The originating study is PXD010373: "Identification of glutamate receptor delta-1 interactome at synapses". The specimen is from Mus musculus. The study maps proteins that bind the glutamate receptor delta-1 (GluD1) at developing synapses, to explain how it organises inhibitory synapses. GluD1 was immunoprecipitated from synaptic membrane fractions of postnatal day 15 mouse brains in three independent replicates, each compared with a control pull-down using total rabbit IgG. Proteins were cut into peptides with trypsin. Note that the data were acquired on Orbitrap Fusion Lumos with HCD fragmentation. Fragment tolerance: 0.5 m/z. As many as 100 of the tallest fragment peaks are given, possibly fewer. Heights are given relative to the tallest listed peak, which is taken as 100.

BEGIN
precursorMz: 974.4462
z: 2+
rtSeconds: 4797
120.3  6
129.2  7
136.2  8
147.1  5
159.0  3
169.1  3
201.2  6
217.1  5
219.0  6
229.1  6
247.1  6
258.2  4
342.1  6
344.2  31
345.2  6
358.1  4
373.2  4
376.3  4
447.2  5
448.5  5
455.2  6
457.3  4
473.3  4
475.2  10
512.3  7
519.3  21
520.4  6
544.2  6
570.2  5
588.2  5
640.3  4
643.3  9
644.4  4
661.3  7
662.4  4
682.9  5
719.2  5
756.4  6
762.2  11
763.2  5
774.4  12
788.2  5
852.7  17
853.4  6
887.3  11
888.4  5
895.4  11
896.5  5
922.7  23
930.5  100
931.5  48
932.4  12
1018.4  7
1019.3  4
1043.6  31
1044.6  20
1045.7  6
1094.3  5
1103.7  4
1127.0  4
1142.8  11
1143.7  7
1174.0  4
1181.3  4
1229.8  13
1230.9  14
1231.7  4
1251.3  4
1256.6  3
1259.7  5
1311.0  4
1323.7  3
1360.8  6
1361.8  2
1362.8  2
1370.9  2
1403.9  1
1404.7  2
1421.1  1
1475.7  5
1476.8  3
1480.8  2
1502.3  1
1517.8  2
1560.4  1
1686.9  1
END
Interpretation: DEPMDMSVIPAGGEPFQK
Confidence in the match: almost certain
Precursor error: +1.3 ppm
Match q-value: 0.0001
Protein: Uncharacterized protein (Trp53bp1, Q3UG49)
Residues: 390-407
Measured neutral mass: 1946.878 Da
Stretches of unproven order: D1-E2, P10-A11, G12-E14, P15-Q17
Peak annotations: y1-H2O 129.2 | y1 147.1 | a2 217.1 | y2-NH3 258.2 | b3 342.1 | b4-H2O 455.2 | b4 473.3 | y4 519.3 | y4 13C 520.4 | b5-H2O 570.2 | b5 588.2 | b6 719.2 | y7 762.2 | y7 13C 763.2 | b7-H2O 788.2 | y16(2+) 852.7 | b8-H2O 887.3 | b8-H2O 13C 888.4 | y9 930.5 | y9 13C 931.5 | b9 1018.4 | b9 13C 1019.3 | y10 1043.6 | y10 13C 1044.6 | y11 1142.8 | y11 13C 1143.7 | y12 1229.8 | y13 1360.8 | y13 13C 1361.8 | y14 1475.7 | y14 13C 1476.8